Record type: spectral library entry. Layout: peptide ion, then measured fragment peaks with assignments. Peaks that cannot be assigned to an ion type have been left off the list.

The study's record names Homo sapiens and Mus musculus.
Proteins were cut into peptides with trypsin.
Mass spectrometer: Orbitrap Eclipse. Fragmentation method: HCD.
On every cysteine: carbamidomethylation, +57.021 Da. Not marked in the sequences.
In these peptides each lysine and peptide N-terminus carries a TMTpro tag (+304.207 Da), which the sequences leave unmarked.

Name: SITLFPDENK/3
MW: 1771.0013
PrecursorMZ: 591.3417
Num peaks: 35
120.081 641 F immonium
185.092 134 int(PD-CO)
213.087 317 int(PD)
245.077 36 int(DE)
305.215 284 cleaved tag
342.130 108 int(PDE)
364.252 34 a(1)+
392.247 315 b(1)+
444.742 23 y(5)-H2O++
445.234 29 y(5)-NH3++
451.321 382 y(1)+
453.747 133 y(5)++
456.173 22 int(PDEN)
477.336 83 a(2)+
487.321 53 b(2)-H2O+
505.331 300 b(2)+
547.353 82 y(2)-H2O+
548.337 66 y(2)-NH3+
565.364 296 y(2)+
578.384 71 a(3)+
588.368 452 b(3)-H2O+
606.379 999 b(3)+
676.395 123 y(3)-H2O+
677.381 34 y(3)-NH3+
691.468 184 a(4)+
694.406 206 y(3)+
701.452 242 b(4)-H2O+
719.463 641 b(4)+
791.421 33 y(4)-H2O+
792.408 32 y(4)-NH3+
809.433 314 y(4)+
838.536 107 a(5)+
866.530 141 b(5)+
889.459 27 y(5)-NH3+
906.485 238 y(5)+
Est. probability: 0.99

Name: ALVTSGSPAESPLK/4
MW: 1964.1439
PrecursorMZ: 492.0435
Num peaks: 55
141.102 145 int(PA-CO)
145.061 30 int(SG)
157.097 51 int(SP-CO)
161.092 23 int(TS-CO)
167.081 26 int(SP-H2O)
169.097 218 int(PA)
171.076 50 int(TS-H2O)
183.113 17 int(VT-H2O)
183.149 140 int(PL-CO)
185.092 51 int(SP)
189.087 38 int(TS)
199.071 35 int(ES-H2O)
201.087 25 int(AE)
201.123 16 int(VT)
211.144 28 int(PL)
214.082 20 int(SGS-H2O)
217.082 26 int(ES)
224.103 23 int(GSP-H2O)
232.093 21 int(SGS)
238.119 37 int(SPA-H2O)
242.114 18 int(GSP)
256.129 44 int(SPA)
270.108 17 int(AES-H2O)
288.119 38 int(AES)
298.140 176 int(PAE)
305.215 195 cleaved tag
313.151 14 int(GSPA)
331.232 125 y(3)++
333.141 17 int(TSGS)
348.257 112 a(1)+
365.743 24 y(4)-H2O++
376.252 713 b(1)+
385.172 89 int(SPAE)
434.294 14 y(1)-NH3+
451.320 869 y(1)+
461.341 108 a(2)+
489.336 999 b(2)+
514.309 19 y(7)-H2O++
560.409 70 a(3)+
564.404 367 y(2)+
588.404 447 b(3)+
661.457 349 y(3)+
671.441 76 b(4)-H2O+
689.451 101 b(4)+
748.488 127 y(4)+
758.473 26 b(5)-H2O+
776.483 34 b(5)+
815.494 19 b(6)-H2O+
833.505 43 b(6)+
859.520 26 y(5)-H2O+
877.531 31 y(5)+
892.542 27 a(7)+
902.526 78 b(7)-H2O+
920.536 69 b(7)+
948.566 18 y(6)+
Est. probability: 0.99